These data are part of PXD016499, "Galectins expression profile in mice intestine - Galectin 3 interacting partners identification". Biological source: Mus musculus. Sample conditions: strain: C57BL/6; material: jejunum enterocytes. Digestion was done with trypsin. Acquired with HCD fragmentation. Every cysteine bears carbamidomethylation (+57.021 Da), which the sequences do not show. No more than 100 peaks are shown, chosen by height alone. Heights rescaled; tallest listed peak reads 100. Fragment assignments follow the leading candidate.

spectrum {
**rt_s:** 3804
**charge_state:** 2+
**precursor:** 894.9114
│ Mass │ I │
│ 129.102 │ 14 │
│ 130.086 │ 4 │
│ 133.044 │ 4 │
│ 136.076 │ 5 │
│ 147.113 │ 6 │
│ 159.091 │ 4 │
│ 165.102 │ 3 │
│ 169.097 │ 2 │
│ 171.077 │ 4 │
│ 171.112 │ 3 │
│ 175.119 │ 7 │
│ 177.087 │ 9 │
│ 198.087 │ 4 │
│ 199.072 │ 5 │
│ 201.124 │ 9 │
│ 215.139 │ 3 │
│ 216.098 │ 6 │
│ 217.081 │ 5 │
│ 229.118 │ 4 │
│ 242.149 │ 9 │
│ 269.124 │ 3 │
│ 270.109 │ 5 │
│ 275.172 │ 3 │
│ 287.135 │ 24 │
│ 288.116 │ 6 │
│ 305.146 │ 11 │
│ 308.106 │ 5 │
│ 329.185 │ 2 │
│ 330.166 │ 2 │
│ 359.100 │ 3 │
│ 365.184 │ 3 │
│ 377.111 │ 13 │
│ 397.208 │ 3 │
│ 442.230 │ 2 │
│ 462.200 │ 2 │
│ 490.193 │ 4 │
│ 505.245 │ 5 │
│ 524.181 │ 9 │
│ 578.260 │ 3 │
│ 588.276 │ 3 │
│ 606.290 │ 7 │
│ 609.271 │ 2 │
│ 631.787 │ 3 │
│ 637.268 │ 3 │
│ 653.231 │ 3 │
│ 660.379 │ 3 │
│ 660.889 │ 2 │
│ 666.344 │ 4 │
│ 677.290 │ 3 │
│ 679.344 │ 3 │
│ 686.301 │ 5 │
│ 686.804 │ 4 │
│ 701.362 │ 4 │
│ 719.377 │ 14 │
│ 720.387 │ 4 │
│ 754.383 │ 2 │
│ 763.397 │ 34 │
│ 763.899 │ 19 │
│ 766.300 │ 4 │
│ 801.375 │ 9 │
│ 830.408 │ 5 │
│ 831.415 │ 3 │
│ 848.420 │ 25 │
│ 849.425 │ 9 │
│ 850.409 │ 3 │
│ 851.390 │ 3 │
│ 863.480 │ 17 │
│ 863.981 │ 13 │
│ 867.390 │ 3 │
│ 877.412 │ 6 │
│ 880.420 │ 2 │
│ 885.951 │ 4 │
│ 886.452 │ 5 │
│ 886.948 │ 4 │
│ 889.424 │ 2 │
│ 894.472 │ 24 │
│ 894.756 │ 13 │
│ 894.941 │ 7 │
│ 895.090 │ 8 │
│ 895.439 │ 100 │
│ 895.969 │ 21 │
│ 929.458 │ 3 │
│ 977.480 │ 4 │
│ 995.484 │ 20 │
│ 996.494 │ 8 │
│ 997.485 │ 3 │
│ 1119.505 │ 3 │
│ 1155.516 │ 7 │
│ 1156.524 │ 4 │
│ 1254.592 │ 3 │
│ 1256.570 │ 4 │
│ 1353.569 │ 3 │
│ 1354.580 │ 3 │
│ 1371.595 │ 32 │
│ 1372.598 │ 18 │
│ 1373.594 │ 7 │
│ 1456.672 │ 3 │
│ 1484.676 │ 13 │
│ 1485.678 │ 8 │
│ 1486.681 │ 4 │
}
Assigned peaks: 177.087: y2 +SA, 305.146: y3 +Q, 505.245: b5, 606.290: b6 +T, 719.377: b7 +L, 848.420: b8 +E, 995.484: b9 +F, 1155.516: b10 +C, 578.260: b10(2+), 1256.570: b11 +T, 1371.595: b12 +D, 686.301: b12(2+), 1484.676: b13 +I, 287.135: y3-18, 288.116: y3-17, 588.276: b6-18, 701.362: b7-18, 830.408: b8-18, 977.480: b9-18, 1353.569: b12-18, 1354.580: b12-17, 677.290: b12-18(2+), 1456.672: a13, 198.087: int(QS-18), 199.072: int(TD-18), 201.124: int(DI-28), 215.139: int(TL), 216.098: int(QS), 217.081: int(TD), 229.118: int(DI), 242.149: int(IQ), 308.106: int(FC), 329.185: int(IQS), 330.166: int(TDI), 359.100: int(CTD-18), 377.111: int(CTD), 490.193: int(CTDI), 524.181: int(FCTD), 133.044: imm. C(cam), 686.804: b12(2+) M+1, 831.415: b8-18 M+1, 849.425: b8 M+1, 996.494: b9 M+1, 1156.524: b10 M+1, 1372.598: b12 M+1, 1373.594: b12 M+2, 1485.678: b13 M+1, 1486.681: b13 M+2
Candidate: KMSGTTLEFCTDIQSA
Assignment confidence: 99%
Elemental formula: C74H121N19O28S2; Error: +0.7 ppm; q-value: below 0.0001; From protein: Sulfotransferase 1B1 (Sult1b1, Q9QWG7); Taxon: Mus musculus; Precursor neutral mass: 1787.808 Da; Order not shown by the fragments: K1-T5, S15-A16